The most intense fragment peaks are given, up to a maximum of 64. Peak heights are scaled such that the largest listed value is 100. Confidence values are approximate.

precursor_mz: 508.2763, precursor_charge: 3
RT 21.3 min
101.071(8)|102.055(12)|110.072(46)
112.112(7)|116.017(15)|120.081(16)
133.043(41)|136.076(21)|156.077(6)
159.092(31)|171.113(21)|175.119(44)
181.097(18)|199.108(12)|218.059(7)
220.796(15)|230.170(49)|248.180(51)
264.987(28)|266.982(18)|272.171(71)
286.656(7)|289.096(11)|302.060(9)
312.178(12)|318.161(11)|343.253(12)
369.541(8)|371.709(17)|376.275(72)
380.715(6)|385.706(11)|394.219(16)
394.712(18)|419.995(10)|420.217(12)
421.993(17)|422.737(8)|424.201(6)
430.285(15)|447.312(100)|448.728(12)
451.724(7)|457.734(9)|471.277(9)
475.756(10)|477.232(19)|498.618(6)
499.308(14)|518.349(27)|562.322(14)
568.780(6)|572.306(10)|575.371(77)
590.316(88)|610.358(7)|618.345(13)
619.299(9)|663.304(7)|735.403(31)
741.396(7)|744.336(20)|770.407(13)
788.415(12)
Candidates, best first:
1. (tmt)-ISC(cam)PTC(cam)GAAK(tmt) (very high)
Calculated monoisotopic mass: 1521.8049 Da
Precursor error: +1.4 ppm
Measured neutral mass: 1521.807 Da
Order taken from the database: P4-T5
Peak assignments:
133.04 immonium C(cam)
230.17 cleaved tag
289.10 C(cam)GA internal
343.25 b1
376.28 y1
430.29 b2
447.31 y2
518.35 y3
562.32 a3
572.31 b3-H2O
575.37 y4
590.32 b3
735.40 y5
770.41 b5-H2O
788.42 b5

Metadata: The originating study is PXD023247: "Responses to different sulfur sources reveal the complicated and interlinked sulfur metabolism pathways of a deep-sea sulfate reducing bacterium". The specimen is from Oceanidesulfovibrio marinus. Recorded for this sample: run type: fraction series; strain: CS1; material: cells. The digesting enzyme was trypsin. Fragmentation was carried out by HCD, with Q Exactive Plus as the instrument.